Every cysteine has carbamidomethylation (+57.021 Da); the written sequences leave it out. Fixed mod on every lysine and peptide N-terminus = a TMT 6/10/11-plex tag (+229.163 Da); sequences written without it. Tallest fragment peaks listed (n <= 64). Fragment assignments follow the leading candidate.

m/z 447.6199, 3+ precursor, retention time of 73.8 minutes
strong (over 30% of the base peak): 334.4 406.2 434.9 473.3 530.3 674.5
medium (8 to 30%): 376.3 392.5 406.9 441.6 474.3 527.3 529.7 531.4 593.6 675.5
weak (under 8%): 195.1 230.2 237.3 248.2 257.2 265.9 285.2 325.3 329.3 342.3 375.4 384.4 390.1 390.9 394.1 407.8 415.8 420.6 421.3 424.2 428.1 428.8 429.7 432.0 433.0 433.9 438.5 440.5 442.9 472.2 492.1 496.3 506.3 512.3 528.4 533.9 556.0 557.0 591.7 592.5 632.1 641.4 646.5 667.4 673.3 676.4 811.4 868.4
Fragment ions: y1 = 376.3; y2 = 473.3; y3 = 530.3; y4 = 667.4; y4(2+) = 334.4; b1 = 329.3; b3 = 527.3; b4 = 674.5; b5 = 811.4; b5(2+) = 406.2; b6 = 868.4; b6(2+) = 434.9; prec-H2O(3+) = 441.6; y2 M+1 = 474.3; b3 M+1 = 528.4; y3 M+1 = 531.4; b4 M+1 = 675.5
Best hit: VVVFHGPK, 0.99
Molecular formula: C59[13C]8H107N13[15N]2O13 | Monoisotopic mass: 1339.8382 Da | Precursor error: -0.2 ppm | Cleavages seen: 6 of 7 | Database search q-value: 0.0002 | Neutral mass: 1339.838 Da | Order taken from the database: none

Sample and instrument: Material from Paratrimastix pyriformis was analysed. Sample conditions: material: cells; tmt channels: differential centrifugation subcellular fractions (LOPIT). The digesting enzyme was trypsin. Measured on Orbitrap Fusion (CID). The fragment scans are low resolution (about ±0.5 m/z).